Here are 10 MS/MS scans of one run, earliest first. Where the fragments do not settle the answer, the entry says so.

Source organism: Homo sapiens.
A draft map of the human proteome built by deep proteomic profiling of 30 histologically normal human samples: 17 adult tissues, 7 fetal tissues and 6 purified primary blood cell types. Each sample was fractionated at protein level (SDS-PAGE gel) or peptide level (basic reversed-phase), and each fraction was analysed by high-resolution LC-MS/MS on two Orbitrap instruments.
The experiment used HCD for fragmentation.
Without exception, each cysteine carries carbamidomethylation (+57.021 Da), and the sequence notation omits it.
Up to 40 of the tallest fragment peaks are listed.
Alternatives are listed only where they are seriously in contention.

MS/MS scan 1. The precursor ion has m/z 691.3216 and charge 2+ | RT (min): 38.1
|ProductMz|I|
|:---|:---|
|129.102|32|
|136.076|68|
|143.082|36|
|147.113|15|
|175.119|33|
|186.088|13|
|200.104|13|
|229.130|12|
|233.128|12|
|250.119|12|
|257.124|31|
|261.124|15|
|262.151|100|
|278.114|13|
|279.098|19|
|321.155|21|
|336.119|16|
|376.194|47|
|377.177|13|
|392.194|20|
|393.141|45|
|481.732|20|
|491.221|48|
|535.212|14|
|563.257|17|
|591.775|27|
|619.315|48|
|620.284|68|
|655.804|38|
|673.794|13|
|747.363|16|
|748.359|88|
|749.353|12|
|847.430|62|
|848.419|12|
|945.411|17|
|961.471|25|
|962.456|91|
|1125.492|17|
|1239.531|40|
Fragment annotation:
y1 175.119
y2 262.151
y3 377.177
y4 491.221
y5 619.315
y6 748.359
y7 847.430
y8 962.456
y8²⁺ 481.732
y9²⁺ 563.257
y10²⁺ 591.775
y11²⁺ 620.284
y12²⁺ 655.804
b2 143.082
b3 200.104
b4 257.124
b6 535.212
a4 229.130
internal AGG 186.088
internal GGY 278.114
internal YD 279.098
internal GYD 336.119
internal GGYD 393.141
imm. Y 136.076
Suggested sequence: AAGGYDVEKNN[Deamidated]SR
P(correct): 65%
Close rivals: AAGGYDVEKN[Deamidated]NSR (confidence 30%)
Positional isomers that this scan does not fully resolve.
Precursor neutral mass: 1380.629 Da

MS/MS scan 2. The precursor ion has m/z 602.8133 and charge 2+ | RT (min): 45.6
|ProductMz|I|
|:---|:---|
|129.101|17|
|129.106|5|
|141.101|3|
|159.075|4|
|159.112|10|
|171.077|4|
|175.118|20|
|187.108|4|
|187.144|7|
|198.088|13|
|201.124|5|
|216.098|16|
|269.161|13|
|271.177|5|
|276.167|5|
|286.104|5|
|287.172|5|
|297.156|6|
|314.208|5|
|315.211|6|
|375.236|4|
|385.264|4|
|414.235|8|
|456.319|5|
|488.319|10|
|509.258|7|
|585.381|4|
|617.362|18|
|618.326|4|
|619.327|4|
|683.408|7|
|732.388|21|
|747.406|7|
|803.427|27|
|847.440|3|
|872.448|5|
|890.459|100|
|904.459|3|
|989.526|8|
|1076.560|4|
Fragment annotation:
y1 175.118
y2 276.167
y3 375.236
y4 488.319
y5 617.362
y6 732.388
y7 803.427
y8 890.459
y9 989.526
y10 1076.560
b3 216.098
y8-H2O 872.448
b3-H2O 198.088
b4-H2O 297.156
internal SA 159.075
internal SV-CO 159.112
internal SV 187.108
internal VT 201.124
internal LVT 314.208
Suggested sequence: AGSVSADELVTR
P(correct): 99%
Calculated mass: 1203.6095 Da; Mass error: +2.1 ppm; Precursor neutral mass: 1203.612 Da; Order not shown by the fragments: A1-G2

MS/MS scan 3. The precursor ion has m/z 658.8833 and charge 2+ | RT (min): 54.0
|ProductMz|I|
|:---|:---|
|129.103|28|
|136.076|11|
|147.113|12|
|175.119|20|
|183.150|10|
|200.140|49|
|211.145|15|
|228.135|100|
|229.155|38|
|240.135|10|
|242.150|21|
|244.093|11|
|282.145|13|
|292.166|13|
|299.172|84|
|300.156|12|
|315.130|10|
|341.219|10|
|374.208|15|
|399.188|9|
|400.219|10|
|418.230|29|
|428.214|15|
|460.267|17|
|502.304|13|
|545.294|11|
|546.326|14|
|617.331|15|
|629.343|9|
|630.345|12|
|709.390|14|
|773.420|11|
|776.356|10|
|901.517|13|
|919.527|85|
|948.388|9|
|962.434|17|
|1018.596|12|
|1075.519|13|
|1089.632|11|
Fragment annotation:
y1 147.113
y4 418.230
y5 546.326
y6 709.390
y8 919.527
y8²⁺ 460.267
y9 1018.596
y10 1089.632
b2 228.135
b3 299.172
y1-H2O 129.103
y2-NH3 229.155
y4-H2O 400.219
b3-NH3 282.145
a2 200.140
internal PL-CO 183.150
internal PL 211.145
internal YK 292.166
internal PLY 374.208
internal PLYK 502.304
internal PLYKN[Deamidated] 617.331
imm. Y 136.076
Suggested sequence: NLAVPLYKN[Deamidated]GVK
P(correct): 99%
Calculated mass: 1315.7500 Da; Mass error: +1.6 ppm; Precursor neutral mass: 1315.752 Da; Order not shown by the fragments: N1-L2, P5-L6, N9-V11

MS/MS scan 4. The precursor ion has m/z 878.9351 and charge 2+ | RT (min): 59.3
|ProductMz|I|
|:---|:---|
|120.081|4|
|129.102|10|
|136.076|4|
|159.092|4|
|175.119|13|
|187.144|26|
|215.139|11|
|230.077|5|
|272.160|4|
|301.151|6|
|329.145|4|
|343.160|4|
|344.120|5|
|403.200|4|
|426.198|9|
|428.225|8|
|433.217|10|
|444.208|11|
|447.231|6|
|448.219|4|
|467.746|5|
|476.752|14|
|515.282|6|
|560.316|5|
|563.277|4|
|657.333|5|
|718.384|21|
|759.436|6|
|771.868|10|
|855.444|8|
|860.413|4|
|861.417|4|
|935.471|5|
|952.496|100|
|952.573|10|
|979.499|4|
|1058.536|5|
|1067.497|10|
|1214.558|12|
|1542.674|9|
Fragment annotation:
y1 175.119
y5 447.231
y6 560.316
y8 718.384
y9 855.444
y9²⁺ 428.225
y10 952.496
y10²⁺ 476.752
y13²⁺ 657.333
y16²⁺ 771.868
b2 215.139
b3 272.160
b5 444.208
y10-NH3 935.471
y10-H2O²⁺ 467.746
b5-H2O 426.198
a2 187.144
internal GGD 230.077
internal GGDV 329.145
internal LGGD 343.160
imm. F 120.081
Suggested sequence: TLGGDVFDPHGTLSGGAR
P(correct): 99%
Calculated mass: 1755.8540 Da; Mass error: +0.9 ppm; Precursor neutral mass: 1755.856 Da; Order not shown by the fragments: T1-L2, G4-D5, V6-D8, G11-T12, S14-A17

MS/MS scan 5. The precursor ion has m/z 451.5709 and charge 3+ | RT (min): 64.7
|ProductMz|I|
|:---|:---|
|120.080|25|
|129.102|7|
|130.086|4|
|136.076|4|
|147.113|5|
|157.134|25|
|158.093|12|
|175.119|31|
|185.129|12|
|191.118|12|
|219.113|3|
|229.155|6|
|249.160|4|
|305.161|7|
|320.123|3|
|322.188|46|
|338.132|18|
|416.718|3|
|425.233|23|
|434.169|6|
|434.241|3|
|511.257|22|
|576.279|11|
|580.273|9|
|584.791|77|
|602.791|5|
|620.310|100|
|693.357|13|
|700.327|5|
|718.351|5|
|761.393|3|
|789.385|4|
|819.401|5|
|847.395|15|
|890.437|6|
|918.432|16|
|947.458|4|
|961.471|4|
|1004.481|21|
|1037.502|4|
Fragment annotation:
y1 175.119
y2 322.188
y4 580.273
y5 693.357
y6²⁺ 425.233
y8²⁺ 511.257
y9²⁺ 584.791
y10²⁺ 620.310
b2 185.129
y1-NH3 158.093
y2-NH3 305.161
y6-NH3²⁺ 416.718
y7-NH3 947.458
y8-NH3 1004.481
y9-NH3²⁺ 576.279
a2 157.134
internal AF-CO 191.118
internal AF 219.113
internal FGD 320.123
imm. F 120.080
Suggested sequence: IAFGDRLEEFR
P(correct): 99%
Calculated mass: 1351.6884 Da; Mass error: +1.8 ppm; Precursor neutral mass: 1351.691 Da; Order not shown by the fragments: G4-D5

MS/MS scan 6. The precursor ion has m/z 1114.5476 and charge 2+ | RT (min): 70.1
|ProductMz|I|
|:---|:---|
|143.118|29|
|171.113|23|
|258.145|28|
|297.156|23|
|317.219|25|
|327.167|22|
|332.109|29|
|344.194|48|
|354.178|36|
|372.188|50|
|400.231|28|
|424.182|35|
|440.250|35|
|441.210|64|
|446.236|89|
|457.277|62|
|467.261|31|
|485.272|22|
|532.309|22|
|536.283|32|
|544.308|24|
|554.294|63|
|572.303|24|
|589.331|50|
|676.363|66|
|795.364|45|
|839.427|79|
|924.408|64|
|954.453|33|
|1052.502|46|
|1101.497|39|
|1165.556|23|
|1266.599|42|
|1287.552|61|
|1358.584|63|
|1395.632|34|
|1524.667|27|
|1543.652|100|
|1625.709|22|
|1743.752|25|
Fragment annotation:
y3 317.219
y5 532.309
y6 589.331
y7 676.363
y8 839.427
y9 954.453
b2 171.113
b3 258.145
b5 372.188
b6 485.272
b7 572.303
b4-H2O 297.156
b5-H2O 354.178
b6-H2O 467.261
b7-H2O 554.294
a2 143.118
a5 344.194
a6 457.277
a7 544.308
Suggested sequence: LGSGGLSIGQAGEFDYSGSQAVK
P(correct): 99%
Calculated mass: 2227.0757 Da; Mass error: +2.2 ppm; Precursor neutral mass: 2227.081 Da; Order not shown by the fragments: L1-G2, I8-F14, S19-Q20, A21-K23

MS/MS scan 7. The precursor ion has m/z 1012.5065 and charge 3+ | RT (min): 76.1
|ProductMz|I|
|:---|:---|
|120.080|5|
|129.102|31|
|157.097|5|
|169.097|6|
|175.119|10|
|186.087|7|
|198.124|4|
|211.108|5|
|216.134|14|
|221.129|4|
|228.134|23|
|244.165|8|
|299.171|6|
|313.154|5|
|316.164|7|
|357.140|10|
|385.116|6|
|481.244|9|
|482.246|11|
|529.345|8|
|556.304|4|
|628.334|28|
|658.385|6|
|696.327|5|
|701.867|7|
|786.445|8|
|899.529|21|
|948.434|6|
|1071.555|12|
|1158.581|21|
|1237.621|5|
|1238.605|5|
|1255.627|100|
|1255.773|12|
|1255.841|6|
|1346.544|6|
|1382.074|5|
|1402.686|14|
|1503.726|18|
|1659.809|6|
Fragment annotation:
y1 175.119
y4 529.345
y5 658.385
y6 786.445
y7 899.529
y11²⁺ 628.334
y12²⁺ 701.867
b2 228.134
b3 299.171
b2-NH3 211.108
internal PSGD 357.140
imm. F 120.080
Suggested sequence: LNAGTNTDGFKEQGVTFPSGDIQEQLIR
P(correct): 90%
Calculated mass: 3034.4996 Da; Mass error: -0.6 ppm; Precursor neutral mass: 3034.498 Da; Order not shown by the fragments: L1-N2, G4-T16, P18-D21, Q25-I27

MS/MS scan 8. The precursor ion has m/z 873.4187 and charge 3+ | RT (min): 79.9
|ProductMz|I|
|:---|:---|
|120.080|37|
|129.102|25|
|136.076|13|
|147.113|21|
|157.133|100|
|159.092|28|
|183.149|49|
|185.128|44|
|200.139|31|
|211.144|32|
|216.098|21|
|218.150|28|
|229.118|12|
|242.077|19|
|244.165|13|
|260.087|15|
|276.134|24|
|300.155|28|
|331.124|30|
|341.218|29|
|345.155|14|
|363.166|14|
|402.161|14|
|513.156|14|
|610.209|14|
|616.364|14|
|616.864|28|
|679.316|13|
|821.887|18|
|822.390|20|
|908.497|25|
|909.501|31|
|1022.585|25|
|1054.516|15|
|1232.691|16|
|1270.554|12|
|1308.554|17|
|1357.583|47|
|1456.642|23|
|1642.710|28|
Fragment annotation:
y1 147.113
y2 218.150
y9 1054.516
y12²⁺ 679.316
y14²⁺ 821.887
b2 185.128
b3 300.155
y1-H2O 129.102
y2-H2O 200.139
a2 157.133
internal SGA 216.098
internal DSG-H2O 242.077
internal DSG 260.087
internal GAF 276.134
internal DSGA 331.124
internal FQS-H2O 345.155
internal FQS 363.166
imm. F 120.080
imm. W 159.092
y14²⁺ M+1 822.390
Suggested sequence: ALDSGAFQSVWVSTDHDEIENVAK
P(correct): 90%
Calculated mass: 2617.2296 Da; Mass error: +1.8 ppm; Precursor neutral mass: 2617.234 Da; Order not shown by the fragments: A1-L2, S4-V10, W11-V12, S13-D15, H16-V22

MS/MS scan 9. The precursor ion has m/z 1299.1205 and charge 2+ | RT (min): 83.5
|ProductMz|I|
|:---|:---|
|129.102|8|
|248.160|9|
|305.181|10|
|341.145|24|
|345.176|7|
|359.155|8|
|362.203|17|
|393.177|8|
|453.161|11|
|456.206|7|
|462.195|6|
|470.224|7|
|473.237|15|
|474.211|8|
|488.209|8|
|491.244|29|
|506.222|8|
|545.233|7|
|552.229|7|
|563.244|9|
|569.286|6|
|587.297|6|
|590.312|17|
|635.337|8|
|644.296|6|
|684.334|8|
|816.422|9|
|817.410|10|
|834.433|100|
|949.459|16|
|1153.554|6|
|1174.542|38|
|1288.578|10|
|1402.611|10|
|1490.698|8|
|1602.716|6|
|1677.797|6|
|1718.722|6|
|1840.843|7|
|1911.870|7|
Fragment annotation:
y2 248.160
y3 362.203
y4 491.244
y5 590.312
y7 834.433
y8 949.459
y1-H2O 129.102
y3-NH3 345.176
y4-H2O 473.237
y7-H2O 816.422
y7-NH3 817.410
b4-H2O 359.155
b5-H2O 506.222
b6-H2O 563.244
internal PQD 341.145
internal TSFG 393.177
internal QDPF 488.209
internal PQDPFV 684.334
Suggested sequence: TSTSFGVSIDSLNNPQDPFVENTK
P(correct): 90%
Calculated mass: 2596.2293 Da; Mass error: -1.1 ppm; Precursor neutral mass: 2596.226 Da; Order not shown by the fragments: T1-Q16, P18-F19, T23-K24
Further peaks fit a co-eluting peptide: SSYDVFQLEFNDGAYNIKDSTGK, charge 2, m/z 1299.60; its peaks: y3 305.181, b4 453.161, b5 552.229, y6 635.337

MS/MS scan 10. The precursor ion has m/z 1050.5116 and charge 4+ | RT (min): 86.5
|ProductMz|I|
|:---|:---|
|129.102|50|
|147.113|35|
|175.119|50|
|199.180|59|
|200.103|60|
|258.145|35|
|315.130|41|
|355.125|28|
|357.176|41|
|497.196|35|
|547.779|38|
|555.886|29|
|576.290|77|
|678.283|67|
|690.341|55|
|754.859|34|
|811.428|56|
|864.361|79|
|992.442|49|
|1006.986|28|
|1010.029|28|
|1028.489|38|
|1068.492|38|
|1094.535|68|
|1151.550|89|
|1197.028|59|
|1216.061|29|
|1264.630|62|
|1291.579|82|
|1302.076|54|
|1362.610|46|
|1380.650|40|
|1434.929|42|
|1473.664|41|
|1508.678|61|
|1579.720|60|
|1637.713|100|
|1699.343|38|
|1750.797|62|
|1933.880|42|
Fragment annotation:
y1 147.113
y6 678.283
y7 864.361
y8 992.442
y11 1291.579
y12 1362.610
y19²⁺ 1068.492
y21²⁺ 1197.028
b7 811.428
b10 1094.535
b10²⁺ 547.779
b11 1151.550
b11²⁺ 576.290
b12 1264.630
b13²⁺ 690.341
b14²⁺ 754.859
y1-H2O 129.102
y2-H2O 258.145
y13-NH3 1473.664
y23-NH3²⁺ 1302.076
y29-H2O²⁺ 1579.720
y30-NH3²⁺ 1637.713
b23-H2O²⁺ 1216.061
a2 199.180
Suggested sequence: LLQANRDPDAGIDEAQVEQDAQALFQAGELKWGTDEEK
P(correct): 60%
Precursor neutral mass: 4198.017 Da